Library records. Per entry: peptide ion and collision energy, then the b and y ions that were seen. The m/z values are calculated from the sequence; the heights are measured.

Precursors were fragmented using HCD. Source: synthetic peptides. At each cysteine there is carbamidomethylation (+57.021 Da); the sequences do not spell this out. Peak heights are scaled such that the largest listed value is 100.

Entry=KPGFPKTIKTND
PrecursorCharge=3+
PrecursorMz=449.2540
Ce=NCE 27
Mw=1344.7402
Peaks
916.510 <6> (y8) / 869.524 <2> (b8) / 819.457 <2> (y7) / 691.362 <17> (y6) / 655.393 <8> (b6) / 609.330 <100> (y11++) / 606.859 <4> (b11++) / 590.314 <12> (y5) / 560.803 <7> (y10++) / 549.837 <1> (b10++)
532.293 <3> (y9++) / 527.298 <8> (b5) / 499.313 <3> (b9++) / 477.230 <12> (y4) / 458.759 <7> (y8++) / 435.266 <2> (b8++) / 430.245 <11> (b4) / 378.724 <2> (b7++) / 349.135 <4> (y3) / 346.185 <5> (y6++)
328.200 <3> (b6++) / 248.088 <4> (y2) / 226.155 <12> (b2) / 134.045 <7> (y1)
//

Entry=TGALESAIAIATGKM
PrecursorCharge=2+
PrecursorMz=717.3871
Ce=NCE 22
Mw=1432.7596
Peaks
1204.661 <18> (y12) / 1099.599 <9> (b12) / 1091.577 <59> (y11) / 998.552 <18> (b11) / 962.534 <73> (y10) / 927.515 <41> (b10) / 875.502 <27> (y9) / 814.430 <36> (b9) / 804.465 <41> (y8) / 743.393 <36> (b8)
691.381 <59> (y7) / 642.862 <27> (b14++) / 630.309 <32> (b7) / 620.344 <36> (y6) / 602.834 <14> (y12++) / 559.272 <14> (b6) / 507.260 <100> (y5) / 472.240 <55> (b5) / 436.222 <50> (y4) / 343.198 <45> (b4)
335.175 <41> (y3) / 278.153 <9> (y2) / 230.114 <59> (b3) / 159.076 <14> (b2) / 150.058 <5> (y1)
//

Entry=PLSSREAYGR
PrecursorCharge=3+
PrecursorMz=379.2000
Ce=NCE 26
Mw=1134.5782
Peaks
595.283 <3> (y5) / 519.770 <100> (y9++) / 466.241 <3> (y4) / 463.228 <87> (y8++) / 419.712 <4> (y7++) / 395.204 <2> (y3) / 211.144 <3> (b2) / 175.119 <2> (y1)
//

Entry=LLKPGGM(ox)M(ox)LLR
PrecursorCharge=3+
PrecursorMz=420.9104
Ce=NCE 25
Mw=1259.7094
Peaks
906.454 <29> (y8) / 809.401 <5> (y7) / 574.320 <32> (y10++) / 566.366 <2> (b6) / 548.323 <5> (y4) / 517.778 <99> (y9++) / 453.730 <100> (y8++) / 401.287 <6> (y3) / 357.204 <2> (b7++) / 288.203 <5> (y2)
274.665 <1> (y4++) / 227.175 <9> (b2) / 175.119 <5> (y1)
//

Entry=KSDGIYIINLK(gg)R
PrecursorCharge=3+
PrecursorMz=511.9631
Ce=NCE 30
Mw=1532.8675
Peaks
1033.615 <2> (y7) / 1004.541 <3> (b9) / 890.498 <5> (b8) / 870.552 <7> (y6) / 777.414 <58> (b7) / 757.468 <48> (y5) / 664.330 <71> (b6) / 644.384 <100> (y4) / 530.341 <24> (y3) / 501.267 <26> (b5)
417.257 <19> (y2) / 389.211 <2> (b7++) / 388.183 <1> (b4) / 379.238 <7> (y5++) / 332.669 <1> (b6++) / 331.161 <2> (b3) / 322.696 <4> (y4++) / 265.674 <2> (y3++) / 175.119 <9> (y1)
//